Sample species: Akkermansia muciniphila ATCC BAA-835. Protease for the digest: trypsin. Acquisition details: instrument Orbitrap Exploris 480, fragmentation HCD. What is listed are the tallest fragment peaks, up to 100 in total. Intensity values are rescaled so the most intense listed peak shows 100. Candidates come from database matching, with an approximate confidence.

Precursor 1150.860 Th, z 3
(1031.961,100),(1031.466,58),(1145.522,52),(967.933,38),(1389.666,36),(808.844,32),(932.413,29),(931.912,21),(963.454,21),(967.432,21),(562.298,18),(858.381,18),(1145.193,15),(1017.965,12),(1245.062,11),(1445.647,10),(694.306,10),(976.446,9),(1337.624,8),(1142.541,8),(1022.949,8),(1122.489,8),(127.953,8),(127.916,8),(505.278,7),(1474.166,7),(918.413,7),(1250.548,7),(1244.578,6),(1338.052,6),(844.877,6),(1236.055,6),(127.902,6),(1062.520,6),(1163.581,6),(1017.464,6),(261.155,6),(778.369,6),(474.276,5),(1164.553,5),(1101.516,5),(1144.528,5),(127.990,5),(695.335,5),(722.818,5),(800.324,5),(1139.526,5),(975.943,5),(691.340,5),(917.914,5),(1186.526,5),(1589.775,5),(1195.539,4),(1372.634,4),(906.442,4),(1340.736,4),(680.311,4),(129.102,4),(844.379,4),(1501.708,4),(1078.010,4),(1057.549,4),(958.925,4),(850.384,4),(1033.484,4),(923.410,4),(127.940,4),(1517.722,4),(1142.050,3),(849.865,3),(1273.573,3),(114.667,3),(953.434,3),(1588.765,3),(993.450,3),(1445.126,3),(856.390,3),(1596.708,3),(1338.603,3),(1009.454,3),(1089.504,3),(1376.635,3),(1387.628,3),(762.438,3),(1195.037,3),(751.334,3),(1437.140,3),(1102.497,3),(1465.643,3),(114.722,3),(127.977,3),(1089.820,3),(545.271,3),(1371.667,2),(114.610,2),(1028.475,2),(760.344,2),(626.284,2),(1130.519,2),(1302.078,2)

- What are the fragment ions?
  [(261.155, "y2 +NK"), (505.278, "y4 +PF"), (562.298, "y5 +G"), (691.340, "y6 +E"), (778.369, "y7 +S"), (906.442, "y9 +GA"), (963.454, "y10 +G"), (1062.520, "y11 +V"), (1163.581, "y12 +T"), (1389.666, "y14 +PE"), (695.335, "y14++"), (1517.722, "y15 +Q"), (1588.765, "y16 +A"), (856.390, "b7"), (993.450, "b8 +H"), (1122.489, "b9 +E"), (1250.548, "b10 +Q"), (1387.628, "b11 +H"), (694.306, "b11++"), (722.818, "b12++ +G"), (751.334, "b13++ +G"), (808.844, "b14++ +D"), (858.381, "b15++ +V"), (931.912, "b16++ +F"), (967.432, "b17++ +A"), (1031.466, "b18++ +Q"), (1195.037, "b21++ +PET"), (1244.578, "b22++ +V"), (1445.126, "b27++"), (129.102, "y1-H2O"), (545.271, "y5-NH3"), (1371.667, "y14-H2O"), (1372.634, "y14-NH3"), (800.324, "b14-NH3++"), (849.865, "b15-NH3++"), (923.410, "b16-NH3++"), (958.925, "b17-NH3++"), (1022.949, "b18-NH3++"), (1186.526, "b21-NH3++"), (1236.055, "b22-NH3++"), (1145.193, "precursor-NH3+++"), (932.413, "b16++ isotope"), (967.933, "b17++ isotope"), (1031.961, "b18++ isotope"), (1145.522, "precursor-NH3+++ isotope"), (1195.539, "b21++ isotope"), (1589.775, "y16 isotope")]

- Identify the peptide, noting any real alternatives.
  1. NAEQQERHEQHGGDVFAQPETVGGASEGPFNK | 0.99

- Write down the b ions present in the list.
  b7, b8, b9, b10, b11, b12, b13, b14, b15, b16, b17, b18, b21, b22 and b27.

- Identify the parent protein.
  Uncharacterized protein (Amuc_1129, B2UR70), residues 133 to 164.

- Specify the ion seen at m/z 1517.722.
  m/z 1517.722 corresponds to y15, i.e. the last 15 residues (QPETVGGASEGPFNK), charge 1+.